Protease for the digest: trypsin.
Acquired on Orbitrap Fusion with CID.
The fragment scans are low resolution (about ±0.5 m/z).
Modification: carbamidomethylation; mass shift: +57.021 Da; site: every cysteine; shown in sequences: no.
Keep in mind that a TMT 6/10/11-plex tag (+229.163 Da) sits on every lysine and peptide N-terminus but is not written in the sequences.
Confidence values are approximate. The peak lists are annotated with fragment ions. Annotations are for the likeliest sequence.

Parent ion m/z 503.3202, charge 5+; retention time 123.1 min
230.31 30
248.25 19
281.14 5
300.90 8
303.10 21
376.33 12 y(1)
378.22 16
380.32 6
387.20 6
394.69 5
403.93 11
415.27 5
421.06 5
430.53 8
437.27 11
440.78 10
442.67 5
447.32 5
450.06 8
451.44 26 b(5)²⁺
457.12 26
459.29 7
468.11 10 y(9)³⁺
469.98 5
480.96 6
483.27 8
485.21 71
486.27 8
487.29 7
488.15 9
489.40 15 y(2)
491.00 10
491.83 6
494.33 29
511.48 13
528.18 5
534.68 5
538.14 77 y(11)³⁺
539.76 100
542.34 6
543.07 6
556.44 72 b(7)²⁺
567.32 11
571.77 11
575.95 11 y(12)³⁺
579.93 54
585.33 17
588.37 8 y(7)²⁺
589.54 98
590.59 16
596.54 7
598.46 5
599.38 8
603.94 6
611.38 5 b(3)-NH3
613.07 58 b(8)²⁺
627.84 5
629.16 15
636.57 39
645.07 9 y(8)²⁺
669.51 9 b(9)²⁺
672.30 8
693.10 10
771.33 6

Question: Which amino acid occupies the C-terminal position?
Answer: The residue is lysine (K).

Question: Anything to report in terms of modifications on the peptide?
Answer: The answer is no.

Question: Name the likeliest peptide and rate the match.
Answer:
#1 LRECLPLIIFLRNRLK (confidence 99%)